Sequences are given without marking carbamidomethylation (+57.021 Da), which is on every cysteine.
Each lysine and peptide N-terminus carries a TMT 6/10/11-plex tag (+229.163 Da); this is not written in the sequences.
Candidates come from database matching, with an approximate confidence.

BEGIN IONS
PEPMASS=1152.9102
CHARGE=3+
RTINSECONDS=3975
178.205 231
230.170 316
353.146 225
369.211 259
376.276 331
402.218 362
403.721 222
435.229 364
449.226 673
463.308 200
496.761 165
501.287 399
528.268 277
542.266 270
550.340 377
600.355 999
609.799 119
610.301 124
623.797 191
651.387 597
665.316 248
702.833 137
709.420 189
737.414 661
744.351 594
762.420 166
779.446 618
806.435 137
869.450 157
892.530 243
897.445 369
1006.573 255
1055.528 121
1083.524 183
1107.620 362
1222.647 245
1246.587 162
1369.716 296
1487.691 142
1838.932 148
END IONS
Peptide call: GDVVHCWYTGTLPDGTVFDTNIQTSSK
Confidence in the match: 0.99
Other candidates: nothing close
Formula: C147[13C]8H236N36[15N]2O49S
Share of listed intensity explained: 85%
Cleavages seen: 19 of 26
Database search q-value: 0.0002
Protein match: Peptidyl-prolyl cis-trans isomerase FKBP3 (Fkbp3, Q62446)
Residues: 128-154
Residues whose order the peaks leave open: G1-D2, T9-G10, T11-L12, P13-V17
Matched peaks:
230.170,whole tag
369.211,b5^2+
376.276,y1
402.218,b2
449.226,b6^2+
463.308,y2
501.287,b3
542.266,b7^2+
550.340,y3
600.355,b4
623.797,b8^2+
651.387,y4
665.316,b9-18^2+
702.833,b10^2+
709.420,a5
737.414,b5
744.351,b11-18^2+
762.420,y5-17
779.446,y5
869.450,a6
892.530,y6
897.445,b6
1006.573,y7
1055.528,a7
1083.524,b7
1107.620,y8
1222.647,y9
1246.587,b8
1369.716,y10
1487.691,b11-18
1838.932,y15

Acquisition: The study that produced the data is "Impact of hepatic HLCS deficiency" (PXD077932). The sample was prepared from Mus musculus. The digest was prepared with trypsin. These are HCD spectra acquired on Orbitrap Fusion Lumos.